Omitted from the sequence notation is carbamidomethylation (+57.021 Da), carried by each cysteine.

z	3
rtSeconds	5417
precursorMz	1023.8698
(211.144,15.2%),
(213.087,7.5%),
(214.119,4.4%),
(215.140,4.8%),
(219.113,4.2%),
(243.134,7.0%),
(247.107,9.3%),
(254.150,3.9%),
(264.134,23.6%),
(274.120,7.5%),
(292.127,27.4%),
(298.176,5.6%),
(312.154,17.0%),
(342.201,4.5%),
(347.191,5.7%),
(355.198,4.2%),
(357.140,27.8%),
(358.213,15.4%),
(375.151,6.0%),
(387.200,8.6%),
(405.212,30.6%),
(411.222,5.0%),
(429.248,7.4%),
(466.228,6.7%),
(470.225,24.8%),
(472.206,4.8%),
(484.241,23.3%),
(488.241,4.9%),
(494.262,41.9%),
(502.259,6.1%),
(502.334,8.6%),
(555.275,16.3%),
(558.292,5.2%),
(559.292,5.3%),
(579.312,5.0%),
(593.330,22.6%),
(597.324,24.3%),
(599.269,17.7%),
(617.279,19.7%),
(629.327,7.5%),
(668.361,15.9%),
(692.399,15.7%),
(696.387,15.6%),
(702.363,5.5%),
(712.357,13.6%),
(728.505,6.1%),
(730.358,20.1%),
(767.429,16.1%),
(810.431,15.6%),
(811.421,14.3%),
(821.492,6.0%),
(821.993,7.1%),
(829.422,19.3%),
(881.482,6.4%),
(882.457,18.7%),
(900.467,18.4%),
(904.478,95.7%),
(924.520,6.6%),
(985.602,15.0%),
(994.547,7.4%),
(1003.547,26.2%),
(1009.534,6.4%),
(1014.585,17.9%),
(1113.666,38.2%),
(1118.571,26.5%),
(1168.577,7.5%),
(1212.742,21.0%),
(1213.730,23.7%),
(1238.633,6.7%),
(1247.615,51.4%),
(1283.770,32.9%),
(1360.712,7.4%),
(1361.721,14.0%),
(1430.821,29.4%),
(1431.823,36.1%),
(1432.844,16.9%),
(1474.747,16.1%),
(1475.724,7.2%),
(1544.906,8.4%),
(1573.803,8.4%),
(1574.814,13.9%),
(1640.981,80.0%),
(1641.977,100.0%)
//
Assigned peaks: 347.191: y3, 494.262: y4, 593.330: y5, 692.399: y6, 904.478: y8, 1003.547: y9, 1118.571: y10, 1247.615: y11, 1360.712: y12, 1474.747: y13, 1573.803: y14, 375.151: b4, 488.241: b5, 617.279: b6, 730.358: b7, 829.422: b8, 900.467: b9, 357.140: b4-H2O, 470.225: b5-H2O, 599.269: b6-H2O, 712.357: b7-H2O, 811.421: b8-H2O, 882.457: b9-H2O, 702.363: a7, 298.176: internal PLS, 312.154: internal DVP, 342.201: internal EIV, 355.198: internal PLSG, 411.222: internal VPDV, 472.206: internal NIED, 484.241: internal PLSGE, 558.292: internal PDVVF, 597.324: internal PLSGEI, 629.327: internal PDVVFA, 1574.814: y14 M+1
Suggested sequence: DTGTIEIVAPLSGEIVNIEDVPDVVFAEK
Estimated confidence: 99%
Precursor error: +2.3 ppm
Intensity explained: 45%
Cleavages seen: 17 of 28

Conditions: Proteolytic enzyme: trypsin. The spectra come from Q Exactive HF, and fragmentation was by HCD.